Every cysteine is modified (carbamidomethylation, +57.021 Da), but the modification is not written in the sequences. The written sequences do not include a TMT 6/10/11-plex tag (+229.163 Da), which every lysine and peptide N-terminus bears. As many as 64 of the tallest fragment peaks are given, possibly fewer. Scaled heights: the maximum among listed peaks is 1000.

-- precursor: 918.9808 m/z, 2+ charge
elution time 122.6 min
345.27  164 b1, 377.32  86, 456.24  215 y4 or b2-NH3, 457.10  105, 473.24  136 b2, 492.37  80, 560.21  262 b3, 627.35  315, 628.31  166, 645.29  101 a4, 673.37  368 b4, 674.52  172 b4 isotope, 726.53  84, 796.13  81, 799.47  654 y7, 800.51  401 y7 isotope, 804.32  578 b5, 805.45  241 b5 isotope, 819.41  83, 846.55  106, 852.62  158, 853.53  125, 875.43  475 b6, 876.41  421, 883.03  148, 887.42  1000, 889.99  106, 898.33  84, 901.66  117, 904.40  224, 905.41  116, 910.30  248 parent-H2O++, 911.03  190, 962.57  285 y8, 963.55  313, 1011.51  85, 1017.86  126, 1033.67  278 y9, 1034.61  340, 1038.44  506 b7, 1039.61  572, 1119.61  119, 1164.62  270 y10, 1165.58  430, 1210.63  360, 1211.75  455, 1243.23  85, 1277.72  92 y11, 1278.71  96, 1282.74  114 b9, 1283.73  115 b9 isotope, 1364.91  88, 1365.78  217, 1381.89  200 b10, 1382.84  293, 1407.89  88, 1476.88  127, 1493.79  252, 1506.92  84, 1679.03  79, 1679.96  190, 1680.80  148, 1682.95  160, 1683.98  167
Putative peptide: DQSLMAYPFVPSPR
Confidence: 99%
Modifications: only the fixed ones | Chemical formula: C81[13C]4H130N19[15N]O23S | Precursor mass error: +1.5 ppm | Intensity explained: 40% | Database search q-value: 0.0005 | Neutral mass: 1835.947 Da | Order not shown by the fragments: P8-F9, P11-R14

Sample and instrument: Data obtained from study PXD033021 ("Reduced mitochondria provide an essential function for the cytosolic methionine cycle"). Source species: Paratrimastix pyriformis. Sample conditions: material: cells; tmt channels: differential centrifugation subcellular fractions (LOPIT). The enzyme used for digestion was trypsin. Instrument: Orbitrap Fusion (fragmentation by CID). Fragment m/z values are accurate only to about 0.5.